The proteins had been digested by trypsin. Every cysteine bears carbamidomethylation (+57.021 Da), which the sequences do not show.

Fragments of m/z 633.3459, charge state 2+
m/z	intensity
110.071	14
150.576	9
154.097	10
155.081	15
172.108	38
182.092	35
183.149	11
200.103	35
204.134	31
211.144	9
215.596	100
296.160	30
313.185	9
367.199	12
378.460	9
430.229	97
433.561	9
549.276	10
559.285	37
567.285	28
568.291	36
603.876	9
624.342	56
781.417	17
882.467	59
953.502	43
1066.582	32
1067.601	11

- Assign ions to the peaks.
  y2 +GK 204.13; y4 +PE 430.23; y5 +H 567.29; y7 +TI 781.42; y8 +T 882.47; y9 +A 953.50; y10 +L 1066.58; b2 +QA 200.10; b3 +L 313.19; y5-H2O 549.28; b2-H2O 182.09; b3-NH3 296.16; b4-NH3 367.20; a2 172.11; prec-H2O++ 624.34; immonium H 110.07

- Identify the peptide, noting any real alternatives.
  QALATTIHPEGK
Confidence: 99%

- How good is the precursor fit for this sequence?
  The m/z should be 633.3461 in theory, so the error is -0.2 ppm.

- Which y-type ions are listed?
  y2, y4, y5, y7, y8, y9 and y10.

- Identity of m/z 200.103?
  m/z 200.103 is b2: the first 2 residues (QA), charge 1+.